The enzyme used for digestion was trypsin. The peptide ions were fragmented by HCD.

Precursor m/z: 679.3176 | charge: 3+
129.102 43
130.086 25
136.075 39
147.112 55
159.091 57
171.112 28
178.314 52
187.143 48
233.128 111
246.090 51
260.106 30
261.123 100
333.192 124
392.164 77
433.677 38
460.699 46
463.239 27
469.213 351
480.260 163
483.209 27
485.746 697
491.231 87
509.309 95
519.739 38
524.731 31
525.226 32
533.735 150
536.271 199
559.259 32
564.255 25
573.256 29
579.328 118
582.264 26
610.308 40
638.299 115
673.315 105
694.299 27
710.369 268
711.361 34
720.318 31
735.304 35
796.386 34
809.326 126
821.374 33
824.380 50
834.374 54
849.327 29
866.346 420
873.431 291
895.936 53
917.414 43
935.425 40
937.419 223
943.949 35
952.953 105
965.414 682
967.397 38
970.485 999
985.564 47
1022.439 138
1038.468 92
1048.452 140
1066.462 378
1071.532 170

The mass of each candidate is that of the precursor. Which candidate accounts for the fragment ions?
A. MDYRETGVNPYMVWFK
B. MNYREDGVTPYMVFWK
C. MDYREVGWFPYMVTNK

Chosen: B (MNYREDGVTPYMVFWK). Series b and y, matched ions: 11 for A, 22 for B and 2 for C.

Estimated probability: 0.99
Matched peaks:
ion	m/z
y1	147.112
y2	333.192
y3	480.260
y4	579.328
y5	710.369
y6	873.431
y7	970.485
y7++	485.746
y8	1071.532
y8++	536.271
y14++	895.936
y15++	952.953
b2	246.090
b5	694.299
b6	809.326
b7	866.346
b7++	433.677
b8	965.414
b8++	483.209
b9	1066.462
b9++	533.735
b10++	582.264
y1-H2O	129.102
y1-NH3	130.086
y3-NH3	463.239
y15-H2O++	943.949
b7-NH3	849.327
b9-H2O	1048.452
b9-H2O++	524.731
b9-NH3++	525.226
b10-H2O++	573.256
a8	937.419
a9	1038.468
precursor-H2O+++	673.315
int PY-CO	233.128
int PY	261.123
int PYM	392.164
int PYMV	491.231
int PYMVF	638.299
int PYMVFW	824.380
Y immonium	136.075
W immonium	159.091